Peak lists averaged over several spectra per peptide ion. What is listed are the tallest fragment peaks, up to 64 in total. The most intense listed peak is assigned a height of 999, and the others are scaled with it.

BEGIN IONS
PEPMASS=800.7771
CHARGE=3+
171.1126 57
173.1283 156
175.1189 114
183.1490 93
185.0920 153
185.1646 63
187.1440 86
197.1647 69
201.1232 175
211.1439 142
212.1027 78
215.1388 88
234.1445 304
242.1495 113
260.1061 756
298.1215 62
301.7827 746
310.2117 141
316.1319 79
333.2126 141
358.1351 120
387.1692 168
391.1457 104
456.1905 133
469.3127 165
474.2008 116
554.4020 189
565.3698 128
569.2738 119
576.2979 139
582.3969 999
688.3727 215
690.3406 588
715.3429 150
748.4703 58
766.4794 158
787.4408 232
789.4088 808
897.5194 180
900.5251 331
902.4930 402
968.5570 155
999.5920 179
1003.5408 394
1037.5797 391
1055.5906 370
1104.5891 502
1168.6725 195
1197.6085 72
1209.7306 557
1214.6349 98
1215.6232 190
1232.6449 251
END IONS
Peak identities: y2 +SK 234.1445; y3 +V 333.2126; y5 +NE 576.2979; y6 +N 690.3406; y7 +V 789.4088; y8 +L 902.4930; y9 +T 1003.5408; y10 +T 1104.5891; y11 +Q 1232.6449; b4 469.3127; b5 +I 582.3969; b7 +PS 766.4794; b8 +M 897.5194; b9 +A 968.5570; b10 +S 1055.5906; b11 +I 1168.6725; y11-H2O 1214.6349; y11-NH3 1215.6232; b5-NH3 565.3698; b7-H2O 748.4703; b10-H2O 1037.5797; a5 554.4020; int. SI-CO 173.1283; int. IP-CO 183.1490; int. PS 185.0920; int. TL-CO 187.1440; int. SI 201.1232; int. IP 211.1439; int. TL 215.1388; int. IQ 242.1495; int. PSM-H2O 298.1215; int. PSM 316.1319; int. NNE 358.1351; int. PSMA 387.1692; int. PSMAS 474.2008
Assignment: KLNLIPSMASIQTTLVNNEVSK
Match confidence: firm
Modified residues: none
Monoisotopic mass: 2399.3094 Da
Matched intensity: 67%
Bond coverage: 15 of 21

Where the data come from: organism=Escherichia coli. Fragmentation method: HCD.